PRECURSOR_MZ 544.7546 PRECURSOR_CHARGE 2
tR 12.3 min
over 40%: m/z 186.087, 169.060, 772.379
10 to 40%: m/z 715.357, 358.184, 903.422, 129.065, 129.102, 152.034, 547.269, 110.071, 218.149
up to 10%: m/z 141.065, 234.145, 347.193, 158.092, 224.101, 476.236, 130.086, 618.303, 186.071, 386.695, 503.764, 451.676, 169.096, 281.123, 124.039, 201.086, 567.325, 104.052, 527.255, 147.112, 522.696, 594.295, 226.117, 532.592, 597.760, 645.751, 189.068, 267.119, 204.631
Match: GQMGPAAEEAK - near certain
Precursor error: -2.0 ppm; Matched intensity: 74%; Cleavages seen: 9 of 10; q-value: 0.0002; Neutral mass: 1087.495 Da; Order not shown by the fragments: G1-Q2
Marked peaks:
| m/z | ion |
|---|---|
| 147.112 | y1 |
| 218.149 | y2 |
| 347.193 | y3 |
| 476.236 | y4 |
| 547.269 | y5 |
| 618.303 | y6 |
| 715.357 | y7 |
| 358.184 | y7²⁺ |
| 772.379 | y8 |
| 386.695 | y8²⁺ |
| 903.422 | y9 |
| 186.087 | b2 |
| 129.102 | y1-H2O |
| 130.086 | y1-NH3 |
| 169.060 | b2-NH3 |
| 158.092 | a2 |
| 169.096 | internal-PA |
| 189.068 | internal-MG |
| 201.086 | internal-AE |
| 226.117 | internal-GPA |
| 104.052 | Imm-M |

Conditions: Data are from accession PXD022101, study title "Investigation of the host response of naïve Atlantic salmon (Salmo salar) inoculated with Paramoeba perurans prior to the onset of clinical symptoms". Biological source: Salmo salar. Recorded for this sample: material: blood serum. Digestion: trypsin. Setup: Q Exactive, HCD.